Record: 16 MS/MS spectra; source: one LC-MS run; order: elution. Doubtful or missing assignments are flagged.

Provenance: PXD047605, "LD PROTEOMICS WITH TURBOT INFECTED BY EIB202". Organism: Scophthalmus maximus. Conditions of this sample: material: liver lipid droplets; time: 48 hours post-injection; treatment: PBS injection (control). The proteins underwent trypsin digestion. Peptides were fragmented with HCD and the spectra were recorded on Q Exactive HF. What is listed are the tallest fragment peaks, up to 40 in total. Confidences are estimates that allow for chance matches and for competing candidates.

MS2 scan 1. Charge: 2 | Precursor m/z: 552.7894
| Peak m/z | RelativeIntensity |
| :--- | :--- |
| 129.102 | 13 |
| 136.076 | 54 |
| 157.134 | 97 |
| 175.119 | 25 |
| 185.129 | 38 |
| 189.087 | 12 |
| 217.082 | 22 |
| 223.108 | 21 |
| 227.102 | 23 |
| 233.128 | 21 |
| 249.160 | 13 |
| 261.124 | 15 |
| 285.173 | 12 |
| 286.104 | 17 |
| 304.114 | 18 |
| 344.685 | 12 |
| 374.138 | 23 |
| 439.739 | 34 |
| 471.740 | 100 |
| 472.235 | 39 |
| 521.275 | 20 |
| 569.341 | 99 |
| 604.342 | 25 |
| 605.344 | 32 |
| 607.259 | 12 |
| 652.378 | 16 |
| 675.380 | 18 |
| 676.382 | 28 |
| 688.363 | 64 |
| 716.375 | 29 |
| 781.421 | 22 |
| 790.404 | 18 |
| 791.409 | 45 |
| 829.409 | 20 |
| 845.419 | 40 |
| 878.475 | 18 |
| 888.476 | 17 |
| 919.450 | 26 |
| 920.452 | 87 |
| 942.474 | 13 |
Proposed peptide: AIEDAGASITR selected as M+1
Probability: 90%
Ion assignments: a2 = 157.134, y9 iso1 = 920.452, y8 iso1 = 791.409, b2 = 185.129, y6 iso1 = 605.344, y7 iso1 = 676.382, y9 = 919.450, y1 = 175.119, y6 = 604.342, y8 = 790.404, y7 = 675.380

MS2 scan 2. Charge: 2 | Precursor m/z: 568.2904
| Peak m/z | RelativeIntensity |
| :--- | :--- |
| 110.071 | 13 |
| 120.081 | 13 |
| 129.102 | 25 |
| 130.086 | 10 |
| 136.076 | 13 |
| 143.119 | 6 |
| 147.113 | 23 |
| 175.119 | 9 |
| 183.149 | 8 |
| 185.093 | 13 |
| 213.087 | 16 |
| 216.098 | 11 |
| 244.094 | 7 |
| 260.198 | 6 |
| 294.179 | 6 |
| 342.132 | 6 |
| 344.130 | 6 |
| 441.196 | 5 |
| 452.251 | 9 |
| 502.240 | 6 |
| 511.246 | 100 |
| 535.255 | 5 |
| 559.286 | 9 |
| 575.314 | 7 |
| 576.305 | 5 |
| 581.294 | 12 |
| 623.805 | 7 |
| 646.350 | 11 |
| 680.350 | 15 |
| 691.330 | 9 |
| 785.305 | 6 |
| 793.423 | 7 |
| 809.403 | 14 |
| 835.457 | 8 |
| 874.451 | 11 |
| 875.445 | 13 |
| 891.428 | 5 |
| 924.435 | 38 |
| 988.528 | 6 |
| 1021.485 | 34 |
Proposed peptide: IPDEVEGTFK selected as M+1
Probability: 99%
Ion assignments: y9++ = 511.246, y8 = 924.435, y9 = 1021.485, y1-H2O = 129.102, y1 = 147.113, internal-PD = 213.087, y7 = 809.403, imm. F = 120.081, internal-PD-CO = 185.093, y5 = 581.294, y1-NH3 = 130.086, y4 = 452.251, a2 = 183.149, internal-PDE = 342.132, y2 = 294.179, y9-H2O++ = 502.240, internal-PDEV = 441.196

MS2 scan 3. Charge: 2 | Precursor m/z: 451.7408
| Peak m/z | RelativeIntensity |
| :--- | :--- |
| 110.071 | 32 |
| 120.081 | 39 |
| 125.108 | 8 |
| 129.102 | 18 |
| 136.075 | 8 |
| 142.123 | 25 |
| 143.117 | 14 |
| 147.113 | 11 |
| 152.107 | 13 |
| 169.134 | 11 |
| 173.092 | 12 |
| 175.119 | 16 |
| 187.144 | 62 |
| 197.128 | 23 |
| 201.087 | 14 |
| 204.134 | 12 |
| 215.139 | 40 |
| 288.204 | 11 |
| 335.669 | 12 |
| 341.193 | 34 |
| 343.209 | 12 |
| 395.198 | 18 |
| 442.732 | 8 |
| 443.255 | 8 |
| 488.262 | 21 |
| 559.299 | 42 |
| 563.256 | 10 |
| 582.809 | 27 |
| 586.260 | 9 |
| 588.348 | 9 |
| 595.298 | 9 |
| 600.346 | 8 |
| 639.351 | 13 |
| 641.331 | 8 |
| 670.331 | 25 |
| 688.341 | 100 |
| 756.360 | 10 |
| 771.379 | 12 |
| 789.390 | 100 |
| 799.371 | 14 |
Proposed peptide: LTEAFHGK
Probability: 99%
Ion assignments: y7 = 789.390, y6 = 688.341, a2 = 187.144, y5 = 559.299, b2 = 215.139, imm. F = 120.081, y3 = 341.193, imm. H = 110.071, y6-H2O = 670.331, b2-H2O = 197.128, y4 = 488.262, y7++ = 395.198, y1-H2O = 129.102, internal-EA = 201.087, internal-EA-CO = 173.092, y2 = 204.134, y6-H2O++ = 335.669, y7-H2O = 771.379, y1 = 147.113, b7 = 756.360, prec-H2O++ = 442.732

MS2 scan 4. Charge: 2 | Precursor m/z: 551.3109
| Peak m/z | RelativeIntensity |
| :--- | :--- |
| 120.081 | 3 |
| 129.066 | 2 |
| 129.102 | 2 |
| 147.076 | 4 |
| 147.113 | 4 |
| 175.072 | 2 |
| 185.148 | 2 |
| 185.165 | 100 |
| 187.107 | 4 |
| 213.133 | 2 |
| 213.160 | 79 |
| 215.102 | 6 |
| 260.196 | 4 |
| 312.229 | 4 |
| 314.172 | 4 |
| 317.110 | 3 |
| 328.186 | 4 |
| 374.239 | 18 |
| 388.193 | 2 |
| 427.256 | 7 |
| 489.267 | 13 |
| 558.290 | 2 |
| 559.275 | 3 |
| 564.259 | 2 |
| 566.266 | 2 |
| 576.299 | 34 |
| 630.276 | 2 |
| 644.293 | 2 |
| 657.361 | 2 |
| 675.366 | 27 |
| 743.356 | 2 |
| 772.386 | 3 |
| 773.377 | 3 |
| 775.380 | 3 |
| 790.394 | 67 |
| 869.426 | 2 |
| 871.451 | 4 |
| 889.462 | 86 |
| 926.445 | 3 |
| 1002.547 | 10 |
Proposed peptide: VLVDVSN(+0.98)NLK
Probability: 95%
Ion assignments: a2 = 185.165, y8 = 889.462, b2 = 213.160, y7 = 790.394, y5 = 576.299, y6 = 675.366, y3 = 374.239, y4 = 489.267, y9 = 1002.547, b4 = 427.256, internal-VD = 215.102, y8-H2O = 871.451, internal-LVD = 328.186, y1 = 147.113, internal-VS = 187.107, internal-VDV = 314.172, y2 = 260.196, b3 = 312.229, y7-H2O = 772.386, y5-NH3 = 559.275, internal-SN(+0.98)N = 317.110, y5-H2O = 558.290, y6-H2O = 657.361, y1-H2O = 129.102

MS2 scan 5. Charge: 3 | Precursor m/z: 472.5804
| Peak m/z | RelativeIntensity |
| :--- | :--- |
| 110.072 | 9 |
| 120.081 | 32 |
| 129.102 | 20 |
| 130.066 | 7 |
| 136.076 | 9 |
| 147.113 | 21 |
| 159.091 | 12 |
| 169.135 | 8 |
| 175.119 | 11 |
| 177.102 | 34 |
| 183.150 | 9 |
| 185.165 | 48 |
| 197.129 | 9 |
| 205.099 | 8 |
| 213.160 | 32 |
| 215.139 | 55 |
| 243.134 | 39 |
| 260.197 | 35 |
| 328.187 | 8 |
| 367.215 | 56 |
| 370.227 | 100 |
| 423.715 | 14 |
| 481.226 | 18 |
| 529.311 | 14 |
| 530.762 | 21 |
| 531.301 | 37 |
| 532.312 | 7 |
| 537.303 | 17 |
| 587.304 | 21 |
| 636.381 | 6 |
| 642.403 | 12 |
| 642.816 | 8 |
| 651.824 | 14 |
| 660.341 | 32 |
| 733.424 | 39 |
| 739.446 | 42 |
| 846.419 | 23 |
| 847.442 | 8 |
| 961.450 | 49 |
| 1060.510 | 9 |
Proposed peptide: IELVDWEGNK(+57.02)R
Probability: 70%
Ion assignments: a2 = 215.139, y7 = 961.450, b2 = 243.134, y4 = 531.301, y5 = 660.341, y6 = 846.419, y9++ = 587.304, y8++ = 530.762, y7++ = 481.226, y6++ = 423.715, y10++ = 651.824, imm. W = 159.091, y1 = 175.119, y8 = 1060.510, y10-H2O++ = 642.816, internal-LVD = 328.187

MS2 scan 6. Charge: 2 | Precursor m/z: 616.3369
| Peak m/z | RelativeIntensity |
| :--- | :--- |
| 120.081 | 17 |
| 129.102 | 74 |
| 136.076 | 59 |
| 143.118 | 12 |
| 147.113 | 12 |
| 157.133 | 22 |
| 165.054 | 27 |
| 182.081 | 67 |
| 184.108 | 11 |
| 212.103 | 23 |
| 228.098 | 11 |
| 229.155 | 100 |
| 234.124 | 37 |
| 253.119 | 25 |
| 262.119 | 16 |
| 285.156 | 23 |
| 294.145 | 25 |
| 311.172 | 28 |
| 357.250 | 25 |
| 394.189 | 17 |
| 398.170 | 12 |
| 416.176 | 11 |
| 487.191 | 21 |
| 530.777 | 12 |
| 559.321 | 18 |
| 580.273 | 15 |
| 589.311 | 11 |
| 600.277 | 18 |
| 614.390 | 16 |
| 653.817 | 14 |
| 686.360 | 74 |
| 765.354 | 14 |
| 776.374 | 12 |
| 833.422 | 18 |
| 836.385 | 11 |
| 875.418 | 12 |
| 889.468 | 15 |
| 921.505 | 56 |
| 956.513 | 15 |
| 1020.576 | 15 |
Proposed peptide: NPVGSYSGIKPL
Probability: 99%
Ion assignments: y2 = 229.155, imm. Y = 136.076, y9 = 921.505, b3 = 311.172, y3 = 357.250, b3-NH3 = 294.145, b2 = 212.103, b6-H2O = 600.277, y11++ = 559.321, y6 = 614.390, y10 = 1020.576, b9 = 875.418, a2 = 184.108

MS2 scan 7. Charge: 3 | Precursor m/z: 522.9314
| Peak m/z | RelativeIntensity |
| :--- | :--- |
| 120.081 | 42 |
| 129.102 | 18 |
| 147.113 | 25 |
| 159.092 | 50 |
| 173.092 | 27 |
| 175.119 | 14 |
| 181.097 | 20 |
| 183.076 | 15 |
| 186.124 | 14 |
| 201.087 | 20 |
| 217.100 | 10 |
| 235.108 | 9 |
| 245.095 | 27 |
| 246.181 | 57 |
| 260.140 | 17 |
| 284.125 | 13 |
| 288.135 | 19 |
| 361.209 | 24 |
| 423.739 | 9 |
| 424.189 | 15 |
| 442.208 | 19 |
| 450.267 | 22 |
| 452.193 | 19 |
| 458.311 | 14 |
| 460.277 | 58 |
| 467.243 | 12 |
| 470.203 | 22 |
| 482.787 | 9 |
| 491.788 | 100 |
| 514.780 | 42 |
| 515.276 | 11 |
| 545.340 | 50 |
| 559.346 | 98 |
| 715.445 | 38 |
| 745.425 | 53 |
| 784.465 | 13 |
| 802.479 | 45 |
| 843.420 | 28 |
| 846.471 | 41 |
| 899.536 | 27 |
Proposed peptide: (+57.02)-FDYLKPIAEEER
Probability: 20%
Other possibilities: FDYLK(+57.02)PIAEEER (prob. 15%); FD(+57.02)YLKPIAEEER (prob. 5%)
Ion assignments, assuming the first: imm. F = 120.081, y7 = 843.420, y1 = 175.119

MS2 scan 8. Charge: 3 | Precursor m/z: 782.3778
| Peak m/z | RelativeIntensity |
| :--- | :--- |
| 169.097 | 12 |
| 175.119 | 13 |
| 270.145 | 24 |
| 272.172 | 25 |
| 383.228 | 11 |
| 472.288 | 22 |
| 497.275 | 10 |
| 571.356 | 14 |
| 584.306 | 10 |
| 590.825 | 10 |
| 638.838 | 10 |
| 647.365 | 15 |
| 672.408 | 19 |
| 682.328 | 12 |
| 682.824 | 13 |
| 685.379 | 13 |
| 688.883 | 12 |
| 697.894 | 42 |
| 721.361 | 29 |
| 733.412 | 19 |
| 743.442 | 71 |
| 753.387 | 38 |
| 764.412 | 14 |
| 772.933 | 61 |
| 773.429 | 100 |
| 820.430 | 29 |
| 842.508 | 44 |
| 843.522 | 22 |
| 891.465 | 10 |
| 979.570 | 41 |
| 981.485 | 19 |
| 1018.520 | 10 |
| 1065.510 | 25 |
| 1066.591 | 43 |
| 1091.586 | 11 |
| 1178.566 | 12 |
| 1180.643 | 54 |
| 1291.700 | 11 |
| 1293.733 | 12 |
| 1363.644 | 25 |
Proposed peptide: KAPVADGNPMPNSPSSMVNQFR selected as M+1
Probability: 60%
Ion assignments: b8 = 753.387, y12 = 1363.644, y9 = 1065.510, b10 = 981.485, y1 = 175.119, y12++ iso1 = 682.824, y12++ = 682.328

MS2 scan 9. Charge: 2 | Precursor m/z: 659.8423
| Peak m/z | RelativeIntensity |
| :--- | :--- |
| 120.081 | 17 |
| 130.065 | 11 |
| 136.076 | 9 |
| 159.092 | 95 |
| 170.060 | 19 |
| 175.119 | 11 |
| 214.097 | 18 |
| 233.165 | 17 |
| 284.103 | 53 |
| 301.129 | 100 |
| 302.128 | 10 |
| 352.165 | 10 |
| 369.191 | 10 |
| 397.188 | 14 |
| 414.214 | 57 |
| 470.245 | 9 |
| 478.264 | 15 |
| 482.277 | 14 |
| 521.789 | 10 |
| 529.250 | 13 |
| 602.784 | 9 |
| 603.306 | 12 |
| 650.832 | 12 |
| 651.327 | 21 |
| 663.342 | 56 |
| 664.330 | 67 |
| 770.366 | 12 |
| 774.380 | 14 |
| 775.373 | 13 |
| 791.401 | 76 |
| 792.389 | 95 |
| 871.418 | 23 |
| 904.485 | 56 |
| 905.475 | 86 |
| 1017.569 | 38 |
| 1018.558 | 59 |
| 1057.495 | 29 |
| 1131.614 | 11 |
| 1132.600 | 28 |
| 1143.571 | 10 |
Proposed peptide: WNLLQGQ(+0.98)TTTR
Probability: 80%
Other possibilities: WNLLQ(+0.98)GQTTTR (prob. 15%)
Ion assignments, assuming the first: b2 = 301.129, y7 = 792.389, imm. W = 159.092, y8 = 905.475, y6 = 664.330, y9 = 1018.558, b3 = 414.214, b2-NH3 = 284.103, y10 = 1132.600, prec-NH3++ = 651.327, y4 = 478.264, y7-H2O = 774.380, b3-NH3 = 397.188, prec-H2O++ = 650.832, y1 = 175.119

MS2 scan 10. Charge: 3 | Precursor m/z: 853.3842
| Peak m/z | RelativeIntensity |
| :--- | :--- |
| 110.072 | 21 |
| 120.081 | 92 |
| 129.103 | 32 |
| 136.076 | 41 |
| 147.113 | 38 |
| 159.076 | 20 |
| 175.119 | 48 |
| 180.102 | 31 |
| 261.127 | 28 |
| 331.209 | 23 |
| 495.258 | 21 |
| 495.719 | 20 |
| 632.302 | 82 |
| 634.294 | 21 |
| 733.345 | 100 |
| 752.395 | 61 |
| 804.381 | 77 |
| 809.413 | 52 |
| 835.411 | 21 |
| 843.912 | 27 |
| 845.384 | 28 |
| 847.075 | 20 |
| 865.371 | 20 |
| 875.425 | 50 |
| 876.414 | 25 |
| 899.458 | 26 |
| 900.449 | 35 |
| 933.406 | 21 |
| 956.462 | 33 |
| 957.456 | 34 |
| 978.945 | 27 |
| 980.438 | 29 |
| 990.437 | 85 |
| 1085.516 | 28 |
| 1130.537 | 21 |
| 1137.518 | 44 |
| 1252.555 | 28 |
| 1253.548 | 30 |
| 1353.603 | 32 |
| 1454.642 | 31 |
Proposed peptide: LM(+15.99)QTEEGQGLTTDFDAATGEDGVR selected as M+1
Probability: 99%
Ion assignments: y7 = 733.345, imm. F = 120.081, b9 = 990.437, y6 = 632.302, y8 = 804.381, y9 = 875.425, y1 = 175.119, y11 = 1137.518, y13 = 1353.603, y14 = 1454.642, y12 iso1 = 1253.548, y12 = 1252.555, b2 = 261.127, y3 = 331.209, b8 = 933.406, internal-TG = 159.076, y10++ = 495.719

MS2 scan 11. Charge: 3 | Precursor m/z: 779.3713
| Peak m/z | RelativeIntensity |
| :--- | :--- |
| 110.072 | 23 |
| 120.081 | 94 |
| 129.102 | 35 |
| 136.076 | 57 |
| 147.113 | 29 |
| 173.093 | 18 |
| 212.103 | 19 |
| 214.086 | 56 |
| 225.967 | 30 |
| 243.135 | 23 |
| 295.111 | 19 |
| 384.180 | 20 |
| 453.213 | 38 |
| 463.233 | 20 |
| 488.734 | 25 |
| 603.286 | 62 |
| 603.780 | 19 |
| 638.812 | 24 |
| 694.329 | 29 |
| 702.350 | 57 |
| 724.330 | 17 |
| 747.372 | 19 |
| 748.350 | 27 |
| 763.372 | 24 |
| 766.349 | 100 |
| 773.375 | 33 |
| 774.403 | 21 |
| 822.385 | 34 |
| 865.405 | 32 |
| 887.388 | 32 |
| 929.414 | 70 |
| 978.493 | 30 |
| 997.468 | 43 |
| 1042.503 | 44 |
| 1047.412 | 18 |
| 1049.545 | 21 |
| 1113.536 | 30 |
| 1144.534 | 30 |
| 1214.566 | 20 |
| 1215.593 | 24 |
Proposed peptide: FM(+15.99)AGSLAGATAQTAIYPM(+31.99)EVMK
Probability: 20%
Other possibilities: FM(+15.99)AGSLAGATAQTAIYPMEVM(+31.99)K (prob. 15%)
Ion assignments, assuming the first: y6 = 766.349, imm. F = 120.081, y7 = 929.414, imm. Y = 136.076, y8 = 1042.503, y1-H2O = 129.102, b9 = 822.385, prec-H2O+++ = 773.375, y9 = 1113.536, y1 = 147.113, b7 = 694.329, y6-H2O = 748.350, b2 = 295.111, internal-AT = 173.093

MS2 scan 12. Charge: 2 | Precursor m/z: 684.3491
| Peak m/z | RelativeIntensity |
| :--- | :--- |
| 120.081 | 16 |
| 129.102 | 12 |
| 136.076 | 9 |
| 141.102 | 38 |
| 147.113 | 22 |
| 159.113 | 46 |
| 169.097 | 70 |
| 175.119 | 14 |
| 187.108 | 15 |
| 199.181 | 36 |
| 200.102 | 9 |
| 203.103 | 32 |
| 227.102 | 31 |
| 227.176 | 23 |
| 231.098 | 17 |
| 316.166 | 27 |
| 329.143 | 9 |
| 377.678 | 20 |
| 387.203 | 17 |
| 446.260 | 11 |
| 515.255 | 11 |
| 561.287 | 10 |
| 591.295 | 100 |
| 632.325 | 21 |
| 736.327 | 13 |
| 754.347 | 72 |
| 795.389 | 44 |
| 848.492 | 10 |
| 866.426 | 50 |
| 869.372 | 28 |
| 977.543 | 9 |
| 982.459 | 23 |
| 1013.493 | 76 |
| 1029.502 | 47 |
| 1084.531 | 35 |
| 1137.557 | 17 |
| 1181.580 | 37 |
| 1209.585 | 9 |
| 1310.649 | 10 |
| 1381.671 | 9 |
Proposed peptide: SVPAFAYADIADK
Probability: 99%
Ion assignments: y11++ = 591.295, y9 = 1013.493, b2-H2O = 169.097, y8 = 866.426, a2 = 159.113, y7 = 795.389, y11 = 1181.580, y10 = 1084.531, internal-PAF = 316.166, y1 = 147.113, y6 = 632.325, internal-PAFA = 387.203, imm. F = 120.081, b2 = 187.108, y1-H2O = 129.102, y4 = 446.260, y5 = 561.287, imm. Y = 136.076

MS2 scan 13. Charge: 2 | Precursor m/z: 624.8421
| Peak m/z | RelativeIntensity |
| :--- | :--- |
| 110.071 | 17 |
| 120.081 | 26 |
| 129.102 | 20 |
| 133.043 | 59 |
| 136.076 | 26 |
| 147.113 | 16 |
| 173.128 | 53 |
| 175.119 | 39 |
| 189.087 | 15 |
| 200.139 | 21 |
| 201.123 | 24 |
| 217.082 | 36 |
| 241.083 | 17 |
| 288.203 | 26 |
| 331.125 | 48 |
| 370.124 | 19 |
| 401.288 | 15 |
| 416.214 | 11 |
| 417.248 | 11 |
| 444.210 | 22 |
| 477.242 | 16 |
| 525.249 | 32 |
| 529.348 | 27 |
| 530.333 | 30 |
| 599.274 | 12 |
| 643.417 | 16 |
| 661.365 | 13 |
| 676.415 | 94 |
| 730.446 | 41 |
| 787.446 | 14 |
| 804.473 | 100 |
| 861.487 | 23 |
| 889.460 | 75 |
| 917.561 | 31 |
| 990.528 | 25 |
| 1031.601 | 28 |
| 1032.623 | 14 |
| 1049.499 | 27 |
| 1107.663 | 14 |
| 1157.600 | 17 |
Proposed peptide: TDNLQFQLLR selected as M+1
Probability: 99%
Ion assignments: y6 = 804.473, y5 = 676.415, b3 = 331.125, y1 = 175.119, b2 = 217.082, y7 = 917.561, y8 = 1031.601, y4 = 529.348, y2 = 288.203, imm. F = 120.081, b4 = 444.210, y3 = 401.288, a2 = 189.087, y6-NH3 = 787.446, a4 = 416.214

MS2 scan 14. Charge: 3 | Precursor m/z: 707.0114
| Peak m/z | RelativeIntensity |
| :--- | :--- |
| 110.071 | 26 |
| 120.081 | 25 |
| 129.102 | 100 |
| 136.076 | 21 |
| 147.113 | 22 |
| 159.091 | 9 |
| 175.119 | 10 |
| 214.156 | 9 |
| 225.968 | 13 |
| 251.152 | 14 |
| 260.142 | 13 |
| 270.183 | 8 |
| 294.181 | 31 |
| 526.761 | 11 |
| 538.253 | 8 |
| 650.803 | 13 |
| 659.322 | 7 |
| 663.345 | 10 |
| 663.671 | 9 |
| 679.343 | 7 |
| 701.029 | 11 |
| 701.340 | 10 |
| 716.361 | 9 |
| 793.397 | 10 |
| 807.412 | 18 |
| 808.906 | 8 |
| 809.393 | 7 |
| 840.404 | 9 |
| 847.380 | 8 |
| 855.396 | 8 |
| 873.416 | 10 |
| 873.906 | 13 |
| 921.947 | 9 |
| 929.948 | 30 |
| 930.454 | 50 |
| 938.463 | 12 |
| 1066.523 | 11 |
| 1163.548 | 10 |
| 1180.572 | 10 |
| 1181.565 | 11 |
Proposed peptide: MKLEADLHN(+0.98)MQGLVEDFK
Probability: 55%
Other possibilities: MKLEADLHNMQGLVEDFK selected as M+1 (prob. 20%)
Ion assignments, assuming the first: y1-H2O = 129.102, y16++ = 930.454, y2 = 294.181, imm. H = 110.071, imm. F = 120.081, y1 = 147.113, y7 = 807.412, internal-LH = 251.152, b2 = 260.142, y15++ = 873.906, y11-H2O++ = 650.803, b8 = 938.463, y10 = 1181.565, y9 = 1066.523, y10-H2O = 1163.548, prec-NH3+++ = 701.340, y16-NH3++ = 921.947, y12++ = 716.361, internal-GLV = 270.183, y4 = 538.253, y14++ = 809.393

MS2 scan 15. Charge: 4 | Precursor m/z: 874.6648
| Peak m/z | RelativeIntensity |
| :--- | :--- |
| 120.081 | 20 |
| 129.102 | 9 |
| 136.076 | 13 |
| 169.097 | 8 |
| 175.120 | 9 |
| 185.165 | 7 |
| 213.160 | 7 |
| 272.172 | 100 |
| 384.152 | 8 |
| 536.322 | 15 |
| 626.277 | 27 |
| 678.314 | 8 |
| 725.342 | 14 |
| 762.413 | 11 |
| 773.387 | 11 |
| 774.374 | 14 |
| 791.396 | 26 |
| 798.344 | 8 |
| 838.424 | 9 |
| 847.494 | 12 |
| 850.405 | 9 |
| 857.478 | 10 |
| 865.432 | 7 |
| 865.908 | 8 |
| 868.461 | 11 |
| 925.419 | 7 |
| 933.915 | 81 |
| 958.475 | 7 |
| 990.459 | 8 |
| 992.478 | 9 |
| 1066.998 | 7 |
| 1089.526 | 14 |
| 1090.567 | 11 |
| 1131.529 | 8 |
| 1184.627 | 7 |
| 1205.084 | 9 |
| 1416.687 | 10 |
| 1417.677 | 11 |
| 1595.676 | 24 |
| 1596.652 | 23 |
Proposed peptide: LFSNTDIPGNDLEVLPAASPEHC(+57.02)QALC(+57.02)SADPR selected as M+1
Probability: 85%
Ion assignments: y2 = 272.172, y17++ = 933.915, internal-PGNDLE = 626.277, b7 = 791.396, imm. F = 120.081, y21+++ = 774.374, b7-H2O = 773.387, y1 = 175.120, b6 = 678.314, internal-PGND = 384.152, internal-PA = 169.097, y18++ = 990.459, internal-VL-CO = 185.165, internal-VL = 213.160

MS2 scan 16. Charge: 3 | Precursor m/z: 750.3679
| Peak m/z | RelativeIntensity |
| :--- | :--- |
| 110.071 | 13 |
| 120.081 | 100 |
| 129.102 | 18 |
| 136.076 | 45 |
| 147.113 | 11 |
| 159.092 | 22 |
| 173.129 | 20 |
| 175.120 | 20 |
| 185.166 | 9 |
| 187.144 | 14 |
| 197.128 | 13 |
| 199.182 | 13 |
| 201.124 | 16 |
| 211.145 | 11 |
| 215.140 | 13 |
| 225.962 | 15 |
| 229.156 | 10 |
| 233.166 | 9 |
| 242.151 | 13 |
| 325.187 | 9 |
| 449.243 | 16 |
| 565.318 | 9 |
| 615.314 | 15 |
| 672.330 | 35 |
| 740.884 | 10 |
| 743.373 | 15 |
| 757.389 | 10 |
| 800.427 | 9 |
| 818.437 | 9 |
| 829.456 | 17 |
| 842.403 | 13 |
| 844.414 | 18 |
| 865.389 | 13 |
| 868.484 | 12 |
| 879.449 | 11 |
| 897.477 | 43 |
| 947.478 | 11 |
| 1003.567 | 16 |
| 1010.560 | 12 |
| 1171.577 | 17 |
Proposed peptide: TGYAALQLEYFFTAGPDEVR selected as M+1
Probability: 90%
Ion assignments: imm. F = 120.081, imm. Y = 136.076, y6 = 672.330, y1 = 175.120, y8 = 844.414, y7 = 743.373, y5 = 615.314, b9 = 947.478, b8 = 818.437, b8-H2O = 800.427